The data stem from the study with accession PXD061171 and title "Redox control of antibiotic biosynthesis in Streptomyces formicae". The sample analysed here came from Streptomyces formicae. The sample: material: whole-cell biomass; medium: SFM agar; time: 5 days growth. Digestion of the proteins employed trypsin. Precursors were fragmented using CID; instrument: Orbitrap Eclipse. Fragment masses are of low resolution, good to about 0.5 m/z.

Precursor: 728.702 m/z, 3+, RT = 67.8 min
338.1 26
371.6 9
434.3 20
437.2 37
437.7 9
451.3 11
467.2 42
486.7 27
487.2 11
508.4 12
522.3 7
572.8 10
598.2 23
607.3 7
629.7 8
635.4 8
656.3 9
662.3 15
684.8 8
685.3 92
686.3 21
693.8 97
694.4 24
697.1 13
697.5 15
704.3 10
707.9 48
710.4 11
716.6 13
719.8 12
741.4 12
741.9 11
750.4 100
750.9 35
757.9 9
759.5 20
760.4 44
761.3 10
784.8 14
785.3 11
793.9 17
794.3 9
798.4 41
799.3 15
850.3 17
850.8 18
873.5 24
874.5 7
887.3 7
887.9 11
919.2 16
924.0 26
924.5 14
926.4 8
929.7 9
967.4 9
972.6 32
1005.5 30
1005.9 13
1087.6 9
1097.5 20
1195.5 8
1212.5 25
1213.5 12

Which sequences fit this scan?
[+304.2071]-EPTQIVDGNQISMEYR
Probability: 99%

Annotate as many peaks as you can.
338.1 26 y2
371.6 9 none
434.3 20 b1
437.2 37 b5^2+
437.7 9 none
451.3 11 none
467.2 42 y3
486.7 27 none
487.2 11 none
508.4 12 none
522.3 7 none
572.8 10 b8^2+
598.2 23 y4
607.3 7 y10^2+
629.7 8 none
635.4 8 none
656.3 9 y11^2+
662.3 15 none
684.8 8 b10-H2O^2+
685.3 92 y5
686.3 21 y5 isotope
693.8 97 b10^2+
694.4 24 none
697.1 13 none
697.5 15 none
704.3 10 none
707.9 48 none
710.4 11 none
716.6 13 none
719.8 12 none
741.4 12 b11-H2O^2+
741.9 11 none
750.4 100 b11^2+
750.9 35 none
757.9 9 none
759.5 20 none
760.4 44 b4
761.3 10 b4 isotope
784.8 14 none
785.3 11 none
793.9 17 b12^2+
794.3 9 none
798.4 41 y6
799.3 15 y6 isotope
850.3 17 none
850.8 18 none
873.5 24 b5
874.5 7 b5 isotope
887.3 7 none
887.9 11 none
919.2 16 none
924.0 26 b14^2+
924.5 14 none
926.4 8 y7
929.7 9 none
967.4 9 none
972.6 32 b6
1005.5 30 b15^2+
1005.9 13 none
1087.6 9 b7
1097.5 20 y9
1195.5 8 y10-NH3
1212.5 25 y10
1213.5 12 y10 isotope

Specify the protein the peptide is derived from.
Secreted tripeptidyl aminopeptidase (KY5_2903c, A0A291Q868), residues 124 to 139.

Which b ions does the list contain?
b1, b4, b5, b6, b7, b8, b10, b11, b12, b14 and b15.

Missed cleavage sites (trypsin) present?
No missed cleavages.